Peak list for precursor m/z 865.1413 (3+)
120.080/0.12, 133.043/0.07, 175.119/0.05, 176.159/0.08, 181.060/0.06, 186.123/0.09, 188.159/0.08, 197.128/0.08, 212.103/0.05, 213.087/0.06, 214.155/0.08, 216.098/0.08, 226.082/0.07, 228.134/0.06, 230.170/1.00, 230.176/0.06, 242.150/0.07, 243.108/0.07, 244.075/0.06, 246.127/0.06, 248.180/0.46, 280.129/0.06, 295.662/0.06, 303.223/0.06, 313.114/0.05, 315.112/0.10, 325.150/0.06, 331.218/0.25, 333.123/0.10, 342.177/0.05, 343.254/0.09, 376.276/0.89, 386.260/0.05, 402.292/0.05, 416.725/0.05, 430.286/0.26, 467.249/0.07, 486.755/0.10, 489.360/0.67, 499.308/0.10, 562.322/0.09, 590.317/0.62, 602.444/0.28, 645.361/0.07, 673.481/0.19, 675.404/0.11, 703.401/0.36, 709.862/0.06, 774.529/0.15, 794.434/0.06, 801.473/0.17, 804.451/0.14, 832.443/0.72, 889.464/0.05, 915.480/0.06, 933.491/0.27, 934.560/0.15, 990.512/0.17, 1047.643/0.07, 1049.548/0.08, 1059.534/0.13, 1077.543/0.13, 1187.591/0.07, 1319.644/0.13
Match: [TMT6plex]-TVC[Carbamidomethyl]LETGSQNVQLC[Carbamidomethyl]TAILK[TMT6plex] - 99%
Modifications: a TMT 6/10/11-plex tag on the N-terminus, carbamidomethylation on C3, carbamidomethylation on C14 and a TMT 6/10/11-plex tag on K19 | Formula: C105[13C]8H195N27[15N]2O35S2 | Calculated mass: 2592.4021 Da | Bond coverage: 16 of 18 | Order not fixed by the main ion series: Q9-N10, V11-Q12
Marked peaks:
120.080/0.12 = ?, 133.043/0.07 = immonium C(cam), 175.119/0.05 = ?, 176.159/0.08 = ?, 181.060/0.06 = ?, 186.123/0.09 = ?, 188.159/0.08 = ?, 197.128/0.08 = ?, 212.103/0.05 = ?, 213.087/0.06 = ?, 214.155/0.08 = int. QL-CO, 216.098/0.08 = int. SQ, 226.082/0.07 = ?, 228.134/0.06 = int. VQ, 230.170/1.00 = intact tag, 230.176/0.06 = ?, 242.150/0.07 = int. QL, 243.108/0.07 = int. QN, 244.075/0.06 = ?, 246.127/0.06 = ?, 248.180/0.46 = ?, 280.129/0.06 = ?, 295.662/0.06 = ?, 303.223/0.06 = a1, 313.114/0.05 = ?, 315.112/0.10 = int. C[Carbamidomethyl]TA-H2O, 325.150/0.06 = ?, 331.218/0.25 = b1, 333.123/0.10 = int. C[Carbamidomethyl]TA, 342.177/0.05 = int. QNV, 343.254/0.09 = ?, 376.276/0.89 = y1, 386.260/0.05 = ?, 402.292/0.05 = a2, 416.725/0.05 = ?, 430.286/0.26 = b2, 467.249/0.07 = ?, 486.755/0.10 = ?, 489.360/0.67 = y2, 499.308/0.10 = ?, 562.322/0.09 = a3, 590.317/0.62 = b3, 602.444/0.28 = y3, 645.361/0.07 = ?, 673.481/0.19 = y4, 675.404/0.11 = a4, 703.401/0.36 = b4, 709.862/0.06 = ?, 774.529/0.15 = y5, 794.434/0.06 = ?, 801.473/0.17 = ?, 804.451/0.14 = a5, 832.443/0.72 = b5, 889.464/0.05 = ?, 915.480/0.06 = b6-H2O, 933.491/0.27 = b6, 934.560/0.15 = y6, 990.512/0.17 = b7, 1047.643/0.07 = y7, 1049.548/0.08 = a8, 1059.534/0.13 = b8-H2O, 1077.543/0.13 = b8, 1187.591/0.07 = b9-H2O, 1319.644/0.13 = b10

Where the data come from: Species of origin: Rattus norvegicus. The sample: material: whole brain. Proteins were cut into peptides with trypsin. Spectra were acquired by HCD fragmentation; the instrument was Orbitrap Fusion.